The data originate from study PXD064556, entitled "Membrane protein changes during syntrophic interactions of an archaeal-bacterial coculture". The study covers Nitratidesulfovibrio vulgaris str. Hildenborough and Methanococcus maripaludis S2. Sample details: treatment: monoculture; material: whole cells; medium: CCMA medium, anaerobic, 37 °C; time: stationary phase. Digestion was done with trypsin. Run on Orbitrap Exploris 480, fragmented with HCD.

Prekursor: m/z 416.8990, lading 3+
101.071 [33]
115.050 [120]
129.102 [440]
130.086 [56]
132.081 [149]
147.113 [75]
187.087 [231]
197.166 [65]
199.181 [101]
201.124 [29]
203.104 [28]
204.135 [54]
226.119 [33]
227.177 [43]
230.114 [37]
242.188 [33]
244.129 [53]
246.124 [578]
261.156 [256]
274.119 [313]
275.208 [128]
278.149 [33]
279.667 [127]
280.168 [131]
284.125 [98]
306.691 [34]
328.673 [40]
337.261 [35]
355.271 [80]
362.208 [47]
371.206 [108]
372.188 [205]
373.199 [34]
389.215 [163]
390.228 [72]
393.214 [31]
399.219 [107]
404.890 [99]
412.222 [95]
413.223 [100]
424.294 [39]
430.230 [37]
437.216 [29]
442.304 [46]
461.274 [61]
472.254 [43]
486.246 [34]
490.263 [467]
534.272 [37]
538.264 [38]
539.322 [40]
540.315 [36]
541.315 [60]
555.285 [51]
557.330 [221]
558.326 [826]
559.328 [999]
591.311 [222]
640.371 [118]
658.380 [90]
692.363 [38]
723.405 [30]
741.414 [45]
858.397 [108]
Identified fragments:
y5 490.263
y1-H2O 129.102
y3 261.156
y6 591.311
b5 557.330
y4-NH3 372.188
y4 389.215
b6-H2O 640.371
y4-H2O 371.206
b6 658.380
b3 355.271
y1 147.113
y1-NH3 130.086
y2 204.135
y3-NH3 244.129
b4 442.304
b7-H2O 741.414
y5-H2O 472.254
b5-H2O 539.322
b4-H2O 424.294
y7 692.363
b3-H2O 337.261
b2 242.188
imm Q 101.071
Candidates:
- KLISDTTTQGGK (confidence 0.99)
PTMs: none
Formula: C52H93N15O20
Error: +2.4 ppm
Explained intensity: 36%
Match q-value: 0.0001
Protein match: Small ribosomal subunit protein uS4 (rps4, Q6LXN0)
Protein's organism: Methanococcus maripaludis
Measured neutral mass: 1247.675 Da